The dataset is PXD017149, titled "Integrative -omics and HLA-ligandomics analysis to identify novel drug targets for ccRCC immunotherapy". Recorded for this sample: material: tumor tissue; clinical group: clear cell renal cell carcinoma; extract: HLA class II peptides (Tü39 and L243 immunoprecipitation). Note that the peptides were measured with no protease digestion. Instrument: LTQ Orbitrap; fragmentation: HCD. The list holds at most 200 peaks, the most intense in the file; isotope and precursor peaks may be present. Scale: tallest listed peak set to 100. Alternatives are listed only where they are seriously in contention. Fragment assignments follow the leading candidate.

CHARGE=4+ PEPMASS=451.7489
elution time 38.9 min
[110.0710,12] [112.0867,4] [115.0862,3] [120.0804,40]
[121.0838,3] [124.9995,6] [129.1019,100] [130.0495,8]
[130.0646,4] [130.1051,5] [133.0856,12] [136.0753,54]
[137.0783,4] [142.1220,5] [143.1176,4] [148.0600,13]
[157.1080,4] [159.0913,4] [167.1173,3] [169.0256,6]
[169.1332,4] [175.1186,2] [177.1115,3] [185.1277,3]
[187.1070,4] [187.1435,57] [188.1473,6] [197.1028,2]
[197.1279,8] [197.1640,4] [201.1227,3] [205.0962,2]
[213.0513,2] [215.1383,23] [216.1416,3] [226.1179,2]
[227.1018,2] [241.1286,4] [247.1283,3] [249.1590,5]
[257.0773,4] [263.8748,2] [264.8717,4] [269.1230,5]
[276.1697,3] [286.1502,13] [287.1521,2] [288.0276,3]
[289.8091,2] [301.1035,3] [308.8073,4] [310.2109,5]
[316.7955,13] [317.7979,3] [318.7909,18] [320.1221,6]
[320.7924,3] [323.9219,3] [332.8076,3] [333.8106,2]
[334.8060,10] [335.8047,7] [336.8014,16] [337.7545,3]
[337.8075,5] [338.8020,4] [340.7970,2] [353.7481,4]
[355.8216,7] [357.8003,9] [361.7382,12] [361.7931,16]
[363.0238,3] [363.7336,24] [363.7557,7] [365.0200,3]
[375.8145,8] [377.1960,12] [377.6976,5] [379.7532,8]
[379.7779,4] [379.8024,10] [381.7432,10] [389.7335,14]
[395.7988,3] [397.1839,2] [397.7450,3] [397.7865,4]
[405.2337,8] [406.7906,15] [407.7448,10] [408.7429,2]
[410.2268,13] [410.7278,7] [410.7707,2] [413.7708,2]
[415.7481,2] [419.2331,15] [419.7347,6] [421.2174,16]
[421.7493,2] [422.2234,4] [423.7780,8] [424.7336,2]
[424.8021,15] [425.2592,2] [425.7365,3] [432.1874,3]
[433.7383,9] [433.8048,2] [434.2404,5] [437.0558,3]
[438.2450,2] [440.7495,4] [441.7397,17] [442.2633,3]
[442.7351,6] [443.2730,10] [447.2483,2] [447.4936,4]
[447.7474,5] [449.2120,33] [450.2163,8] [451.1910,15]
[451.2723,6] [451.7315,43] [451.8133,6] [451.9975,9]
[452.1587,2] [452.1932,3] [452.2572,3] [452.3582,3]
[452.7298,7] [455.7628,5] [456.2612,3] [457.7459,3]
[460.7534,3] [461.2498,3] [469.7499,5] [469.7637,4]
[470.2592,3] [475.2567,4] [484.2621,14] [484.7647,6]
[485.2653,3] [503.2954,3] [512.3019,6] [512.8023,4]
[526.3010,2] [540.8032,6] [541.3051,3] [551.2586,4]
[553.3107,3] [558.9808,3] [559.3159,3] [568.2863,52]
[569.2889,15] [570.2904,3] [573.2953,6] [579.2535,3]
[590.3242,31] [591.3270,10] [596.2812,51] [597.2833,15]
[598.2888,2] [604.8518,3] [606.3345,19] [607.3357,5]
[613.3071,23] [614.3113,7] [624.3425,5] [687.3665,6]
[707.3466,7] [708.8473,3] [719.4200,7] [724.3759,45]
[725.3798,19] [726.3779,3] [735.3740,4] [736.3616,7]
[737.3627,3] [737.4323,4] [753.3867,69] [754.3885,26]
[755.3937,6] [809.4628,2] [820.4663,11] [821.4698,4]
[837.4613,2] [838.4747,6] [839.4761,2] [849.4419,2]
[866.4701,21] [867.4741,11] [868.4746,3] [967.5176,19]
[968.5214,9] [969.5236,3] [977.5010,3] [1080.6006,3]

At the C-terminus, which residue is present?
Glutamate (E).

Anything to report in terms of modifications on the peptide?
Nope.

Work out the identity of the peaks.
y(1) +E: 148.06
y(5): 590.32
y(6) +Y: 753.39
y(7) +L: 866.47
y(7)(2+): 433.74
y(8) +T: 967.52
y(8)(2+): 484.26
y(9) +I: 1080.60
y(9)(2+): 540.80
y(10)(2+) +K: 604.85
b(2) +RE: 286.15
b(3) +Y: 449.21
b(4) +F: 596.28
b(5) +K: 724.38
b(6) +I: 837.46
b(6)(2+): 419.23
b(8)(2+) +TL: 526.30
y(1)-H2O: 130.05
y(5)-NH3: 573.30
y(6)-H2O: 735.37
y(6)-NH3: 736.36
y(7)-NH3: 849.44
y(7)-H2O(2+): 424.73
y(8)-H2O(2+): 475.26
b(2)-NH3: 269.12
b(3)-NH3: 432.19
b(4)-NH3: 579.25
b(5)-NH3: 707.35
b(6)-H2O(2+): 410.23
b(7)-H2O(2+): 460.75
a(3): 421.22
a(4): 568.29
a(6): 809.46
prec-H2O(4+): 447.25
prec-NH3(4+): 447.49
internal IT-CO: 187.14
internal IT-H2O: 197.13
internal IT: 215.14
internal FK: 276.17
internal GRTK: 443.27
immonium R-NH3: 112.09
immonium F: 120.08
immonium Y: 136.08
immonium F M+1: 121.08
immonium Y M+1: 137.08
internal IT-CO M+1: 188.15
internal IT M+1: 216.14
b(2) M+1: 287.15
b(6)-H2O(2+) M+1: 410.73
b(6)(2+) M+1: 419.73
a(3) M+1: 422.22
y(7)(2+) M+1: 434.24
prec-NH3(4+) M+1: 447.75
b(3) M+1: 450.22
y(8)(2+) M+1: 484.76
y(8)(2+) M+2: 485.27
y(9)(2+) M+1: 541.31
a(4) M+1: 569.29
a(4) M+2: 570.29
y(5) M+1: 591.33
b(4) M+1: 597.28
b(4) M+2: 598.29
b(5) M+1: 725.38
b(5) M+2: 726.38
y(6)-NH3 M+1: 737.36
y(6) M+1: 754.39
y(6) M+2: 755.39
y(7) M+1: 867.47
y(7) M+2: 868.47
y(8) M+1: 968.52
y(8) M+2: 969.52

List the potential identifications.
REYFKITLYGRTKE (confidence 99%)

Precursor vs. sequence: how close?
Calculated m/z 451.7493 implies an error of -0.8 ppm.

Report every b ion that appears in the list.
b2, b3, b4, b5, b6 and b8.

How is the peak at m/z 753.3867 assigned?
Ion y(6) is the peak at m/z 753.3867: the last 6 residues (YGRTKE), charge 1+.

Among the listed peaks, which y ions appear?
y1, y5, y6, y7, y8, y9 and y10.